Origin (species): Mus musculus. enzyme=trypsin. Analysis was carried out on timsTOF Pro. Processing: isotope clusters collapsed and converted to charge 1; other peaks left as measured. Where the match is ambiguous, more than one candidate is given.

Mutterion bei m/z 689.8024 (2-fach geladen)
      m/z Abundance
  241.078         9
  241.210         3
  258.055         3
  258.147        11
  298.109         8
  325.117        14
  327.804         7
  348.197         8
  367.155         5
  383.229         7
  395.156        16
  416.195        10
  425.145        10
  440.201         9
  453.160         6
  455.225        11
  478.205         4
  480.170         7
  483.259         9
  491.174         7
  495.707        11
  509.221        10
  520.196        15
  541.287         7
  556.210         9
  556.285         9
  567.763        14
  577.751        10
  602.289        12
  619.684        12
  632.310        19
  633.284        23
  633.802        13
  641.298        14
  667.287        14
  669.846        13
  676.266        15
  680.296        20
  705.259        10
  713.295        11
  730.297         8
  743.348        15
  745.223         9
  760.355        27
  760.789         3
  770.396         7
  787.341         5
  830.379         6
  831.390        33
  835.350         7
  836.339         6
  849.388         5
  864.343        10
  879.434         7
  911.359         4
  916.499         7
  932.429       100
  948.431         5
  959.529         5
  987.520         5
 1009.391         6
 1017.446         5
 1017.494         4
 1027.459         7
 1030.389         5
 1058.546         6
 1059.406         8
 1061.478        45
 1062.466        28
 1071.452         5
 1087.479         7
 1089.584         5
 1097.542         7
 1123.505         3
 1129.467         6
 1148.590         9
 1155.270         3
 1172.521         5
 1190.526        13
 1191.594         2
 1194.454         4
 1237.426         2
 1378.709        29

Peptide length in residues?
12 residues.

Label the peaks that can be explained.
[(760.36, "y6"), (831.39, "y7"), (416.20, "y7²⁺"), (932.43, "y8"), (1061.48, "y9"), (1190.53, "y10"), (911.36, "b8"), (1172.52, "y10-H2O"), (730.30, "b7-H2O")]

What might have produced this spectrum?
1) STEETAEYSSFK (confidence 99%)

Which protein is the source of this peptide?
Androgen receptor (Ar, P19091), residues 295 to 306.